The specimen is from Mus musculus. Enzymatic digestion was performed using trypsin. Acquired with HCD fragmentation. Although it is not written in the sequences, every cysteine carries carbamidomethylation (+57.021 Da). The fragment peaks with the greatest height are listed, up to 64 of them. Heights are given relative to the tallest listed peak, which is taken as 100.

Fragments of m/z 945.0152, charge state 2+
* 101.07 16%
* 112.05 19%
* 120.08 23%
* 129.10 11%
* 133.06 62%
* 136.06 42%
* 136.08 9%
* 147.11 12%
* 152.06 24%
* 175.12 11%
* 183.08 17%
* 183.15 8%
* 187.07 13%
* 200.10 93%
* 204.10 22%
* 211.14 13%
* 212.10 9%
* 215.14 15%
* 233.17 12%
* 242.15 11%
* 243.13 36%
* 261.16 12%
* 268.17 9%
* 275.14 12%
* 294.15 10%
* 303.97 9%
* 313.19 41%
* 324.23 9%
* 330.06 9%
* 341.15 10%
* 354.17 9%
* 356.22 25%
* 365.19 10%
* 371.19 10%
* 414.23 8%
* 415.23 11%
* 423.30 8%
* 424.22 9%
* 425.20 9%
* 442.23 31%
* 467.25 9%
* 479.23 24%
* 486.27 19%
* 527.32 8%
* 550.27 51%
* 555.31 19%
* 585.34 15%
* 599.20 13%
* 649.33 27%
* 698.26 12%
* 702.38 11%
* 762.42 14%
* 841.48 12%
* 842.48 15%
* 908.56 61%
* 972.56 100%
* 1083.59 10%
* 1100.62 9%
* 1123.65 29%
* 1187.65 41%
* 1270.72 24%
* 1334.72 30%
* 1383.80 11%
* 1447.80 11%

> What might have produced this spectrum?
AQLELFSQPLLVANAM[Oxidation]K (99%)

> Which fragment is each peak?
mz,ion
147.11,y1+
294.15,y2+
365.19,y3+
479.23,y4+
550.27,y5+
649.33,y6+
762.42,y7+
972.56,y9+
1100.62,y10+
1187.65,y11+
1334.72,y12+
1447.80,y13+
200.10,b2+
313.19,b3+
442.23,b4+
555.31,b5+
702.38,b6+
129.10,y1-H2O+
415.23,y4-CH4SO+
486.27,y5-CH4SO+
585.34,y6-CH4SO+
908.56,y9-CH4SO+
1083.59,y10-NH3+
1123.65,y11-CH4SO+
1270.72,y12-CH4SO+
1383.80,y13-CH4SO+
183.08,b2-NH3+
424.22,b4-H2O+
425.20,b4-NH3+
414.23,a4+
527.32,a5+
183.15,internal-PL-CO
211.14,internal-PL
215.14,internal-LE-CO
233.17,internal-LF-CO
242.15,internal-QL
243.13,internal-LE
261.16,internal-LF
324.23,internal-PLL
356.22,internal-LEL
371.19,internal-QLE
423.30,internal-PLLV
101.07,immonium Q
120.08,immonium F